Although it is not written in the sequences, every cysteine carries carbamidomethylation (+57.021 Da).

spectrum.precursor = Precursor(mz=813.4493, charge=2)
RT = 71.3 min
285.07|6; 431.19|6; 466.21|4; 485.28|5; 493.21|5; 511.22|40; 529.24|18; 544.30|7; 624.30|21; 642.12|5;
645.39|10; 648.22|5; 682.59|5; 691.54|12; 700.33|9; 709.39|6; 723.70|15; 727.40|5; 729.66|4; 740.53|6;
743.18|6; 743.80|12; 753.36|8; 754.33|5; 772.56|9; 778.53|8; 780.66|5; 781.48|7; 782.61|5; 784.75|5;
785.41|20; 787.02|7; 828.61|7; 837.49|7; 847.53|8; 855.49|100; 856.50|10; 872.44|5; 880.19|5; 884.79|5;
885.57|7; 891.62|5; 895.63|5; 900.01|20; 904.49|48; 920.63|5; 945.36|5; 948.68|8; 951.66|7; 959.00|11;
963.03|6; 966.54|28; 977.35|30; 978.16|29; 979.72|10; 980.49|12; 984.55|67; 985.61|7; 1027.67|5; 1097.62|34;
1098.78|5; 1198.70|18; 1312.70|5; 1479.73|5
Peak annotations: y3 431.19, y4 544.30, y5 645.39, y7 855.49, y8 984.55, y9 1097.62, y10 1198.70, y11 1312.70, y12^2 700.33, b5 529.24, b13 1479.73, y7-H2O 837.49, y8-H2O 966.54, y12-H2O^2 691.54, b5-H2O 511.22, b6-H2O 624.30, b7-H2O 753.36, y7+i 856.50, y8+i 985.61, y9+i 1098.78
Possible sequences:
- (fo)-VVSNTIEPLTLFHK - fair

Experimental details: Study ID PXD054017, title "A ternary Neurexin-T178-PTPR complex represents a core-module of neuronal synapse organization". The study covers Mus musculus and Rattus norvegicus. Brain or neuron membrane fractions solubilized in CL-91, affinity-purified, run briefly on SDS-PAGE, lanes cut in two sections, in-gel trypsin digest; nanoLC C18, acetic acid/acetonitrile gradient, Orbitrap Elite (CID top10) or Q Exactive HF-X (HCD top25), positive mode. Proteolytic enzyme: trypsin. Low-resolution MS/MS; allow 0.5 m/z on fragment masses.